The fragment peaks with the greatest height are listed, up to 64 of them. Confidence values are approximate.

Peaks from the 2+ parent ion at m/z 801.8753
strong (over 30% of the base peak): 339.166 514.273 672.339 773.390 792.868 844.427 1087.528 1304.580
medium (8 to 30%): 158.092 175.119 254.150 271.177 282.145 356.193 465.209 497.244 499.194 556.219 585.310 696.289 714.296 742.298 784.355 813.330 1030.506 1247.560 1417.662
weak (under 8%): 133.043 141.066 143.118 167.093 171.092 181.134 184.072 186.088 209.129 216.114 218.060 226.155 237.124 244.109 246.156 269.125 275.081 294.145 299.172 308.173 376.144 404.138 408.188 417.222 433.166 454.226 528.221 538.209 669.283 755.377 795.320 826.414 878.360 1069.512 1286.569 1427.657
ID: [+57.0215]-QLGC[+57.0215]GWATSAPGNAR
Est. probability: 40%
Could also be: something unlisted (confidence 60%)
Precursor neutral mass: 1601.736 Da
Assigned peaks: {"844.427": "y9", "1304.580": "y13", "514.273": "y5", "773.390": "y8", "1087.528": "y11", "792.868": "prec-H2O^2", "672.339": "y7", "339.166": "b3-NH3", "1030.506": "y10", "271.177": "a2", "282.145": "b2-NH3", "585.310": "y6", "1247.560": "y12", "497.244": "y5-NH3", "556.219": "b5-NH3", "356.193": "b3", "742.298": "b6-NH3", "499.194": "b4-NH3", "175.119": "y1", "158.092": "a1", "813.330": "b7-NH3", "1417.662": "y14", "826.414": "y9-H2O", "299.172": "b2", "133.043": "C(cam) immonium", "218.060": "internal-GC[+57.0215]", "1286.569": "y13-H2O", "275.081": "internal-GC[+57.0215]G", "1069.512": "y11-H2O", "417.222": "y4", "246.156": "y2", "404.138": "internal-C[+57.0215]GW", "755.377": "y8-H2O", "269.125": "internal-PGN", "244.109": "internal-GW", "186.088": "b1", "216.114": "internal-GW-CO"}

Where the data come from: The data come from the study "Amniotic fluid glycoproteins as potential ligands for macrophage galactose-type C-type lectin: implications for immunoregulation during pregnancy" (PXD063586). Biological source: Homo sapiens. Peptides were produced with trypsin as the protease. MS instrument: Orbitrap Exploris 480.